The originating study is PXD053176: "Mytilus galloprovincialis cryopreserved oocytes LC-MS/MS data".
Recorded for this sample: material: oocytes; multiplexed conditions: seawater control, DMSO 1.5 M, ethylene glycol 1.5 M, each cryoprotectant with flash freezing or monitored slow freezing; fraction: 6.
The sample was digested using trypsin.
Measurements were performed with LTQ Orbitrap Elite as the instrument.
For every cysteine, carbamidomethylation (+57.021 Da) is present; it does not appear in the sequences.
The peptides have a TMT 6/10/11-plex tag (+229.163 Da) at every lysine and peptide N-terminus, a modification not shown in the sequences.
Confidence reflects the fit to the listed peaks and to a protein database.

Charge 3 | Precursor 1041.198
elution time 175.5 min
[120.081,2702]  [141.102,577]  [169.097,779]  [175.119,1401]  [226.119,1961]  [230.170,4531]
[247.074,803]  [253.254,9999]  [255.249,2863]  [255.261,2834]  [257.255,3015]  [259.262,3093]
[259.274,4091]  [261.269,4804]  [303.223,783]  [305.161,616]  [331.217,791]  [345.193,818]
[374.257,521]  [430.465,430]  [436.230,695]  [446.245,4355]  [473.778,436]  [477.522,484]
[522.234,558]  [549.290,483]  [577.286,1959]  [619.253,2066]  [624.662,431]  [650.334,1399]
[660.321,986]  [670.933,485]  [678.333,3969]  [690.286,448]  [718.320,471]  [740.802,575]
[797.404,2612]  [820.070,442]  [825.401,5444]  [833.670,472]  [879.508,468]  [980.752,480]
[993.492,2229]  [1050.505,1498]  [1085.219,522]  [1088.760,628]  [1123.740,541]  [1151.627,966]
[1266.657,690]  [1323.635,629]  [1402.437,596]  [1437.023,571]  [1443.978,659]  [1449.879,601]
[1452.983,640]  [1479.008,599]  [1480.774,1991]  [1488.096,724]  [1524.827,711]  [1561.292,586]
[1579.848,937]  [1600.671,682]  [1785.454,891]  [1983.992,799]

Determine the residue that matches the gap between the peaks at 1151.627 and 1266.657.
Observed 115.030, residue mass 115.027, matched to aspartate (D).

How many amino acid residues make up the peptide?
23 residues in total.

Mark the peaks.
* 120.081 = immonium F
* 175.119 = y1
* 226.119 = internal PAG
* 230.170 = intact tag
* 303.223 = a1
* 305.161 = y2-NH3
* 331.217 = b1
* 436.230 = y3
* 446.245 = b2
* 549.290 = a3
* 577.286 = b3
* 619.253 = internal PAGFMD
* 650.334 = a4
* 660.321 = b4-H2O
* 678.333 = b4
* 797.404 = a5
* 825.401 = b5
* 993.492 = b7
* 1050.505 = b8
* 1151.627 = y7
* 1266.657 = y8
* 1561.292 = p²⁺

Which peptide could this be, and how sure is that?
TDMTFPAGFMDVVTIDKTQENFR, 0.99

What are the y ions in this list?
y1, y3, y7 and y8.

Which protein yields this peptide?
40S ribosomal protein S4 (MGAL_10B081526, A0A8B6FLH7), residues 95 to 117.